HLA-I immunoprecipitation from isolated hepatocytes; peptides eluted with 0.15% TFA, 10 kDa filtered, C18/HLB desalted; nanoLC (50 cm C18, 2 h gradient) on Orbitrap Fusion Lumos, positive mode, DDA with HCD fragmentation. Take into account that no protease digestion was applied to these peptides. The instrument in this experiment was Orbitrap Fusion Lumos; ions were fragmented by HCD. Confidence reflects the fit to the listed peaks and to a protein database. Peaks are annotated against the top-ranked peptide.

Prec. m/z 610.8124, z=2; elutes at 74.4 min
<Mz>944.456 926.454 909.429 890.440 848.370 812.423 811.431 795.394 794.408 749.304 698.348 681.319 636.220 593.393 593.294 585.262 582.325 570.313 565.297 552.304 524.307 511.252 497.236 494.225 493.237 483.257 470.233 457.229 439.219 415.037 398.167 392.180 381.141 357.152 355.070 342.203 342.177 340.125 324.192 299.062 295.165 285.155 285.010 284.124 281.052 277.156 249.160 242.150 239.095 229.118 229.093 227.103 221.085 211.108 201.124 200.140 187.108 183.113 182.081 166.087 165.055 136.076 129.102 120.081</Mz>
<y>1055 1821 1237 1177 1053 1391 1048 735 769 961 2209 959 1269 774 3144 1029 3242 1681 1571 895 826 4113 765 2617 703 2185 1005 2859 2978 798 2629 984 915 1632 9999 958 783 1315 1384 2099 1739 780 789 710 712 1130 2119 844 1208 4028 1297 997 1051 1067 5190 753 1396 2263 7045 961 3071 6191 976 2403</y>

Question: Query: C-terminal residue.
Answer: Tyrosine (Y)

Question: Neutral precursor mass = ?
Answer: Neutral mass: 1219.610 Da; formula: (m/z − 1.00728) × 2.

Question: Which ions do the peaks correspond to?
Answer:
ion	m/z
imm(Y)	136.076
y1	182.081
a2	201.124
b2-H2O	211.108
b2	229.118
y2-H2O	277.156
y2	295.165
b3-H2O	324.192
int. NNL	342.177
b3	342.203
int. QNN	357.152
y3-NH3	392.180
b4-H2O	439.219
b4	457.229
int. IQNN	470.233
b5-H2O	552.304
b5	570.313
b7-H2O	794.408
b7-NH3	795.394
b8-NH3	909.429
b8	926.454

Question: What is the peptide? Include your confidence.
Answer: EVLDIQNNLY - 0.99

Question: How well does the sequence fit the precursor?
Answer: With a calculated m/z of 610.8115, the error comes to +1.5 ppm.

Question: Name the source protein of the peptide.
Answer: NF-kappa-B inhibitor epsilon (NFKBIE, O00221), residues 285 to 294.

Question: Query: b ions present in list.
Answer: b2, b3, b4, b5 and b8.

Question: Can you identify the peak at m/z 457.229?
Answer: The signal at m/z 457.229 is annotated b4: the first 4 residues (EVLD), charge 1+.